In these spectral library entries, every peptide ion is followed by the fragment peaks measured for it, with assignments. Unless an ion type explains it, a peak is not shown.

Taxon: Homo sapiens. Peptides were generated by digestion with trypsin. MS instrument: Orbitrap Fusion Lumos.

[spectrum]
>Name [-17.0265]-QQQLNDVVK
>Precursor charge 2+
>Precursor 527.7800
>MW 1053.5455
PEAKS
129.101 = 43 = y1-H2O
130.086 = 29 = y1-NH3
147.112 = 65 = y1
212.102 = 23 = a2
229.154 = 17 = y2-NH3
240.097 = 77 = b2
246.180 = 37 = y2
345.252 = 17 = y3
351.129 = 17 = b3-NH3
368.156 = 100 = b3
399.227 = 27 = y7-H2O 2+
460.277 = 28 = y4
574.319 = 100 = y5
687.400 = 55 = y6
798.432 = 43 = y7-NH3
815.458 = 30 = y7
Probability: 0.99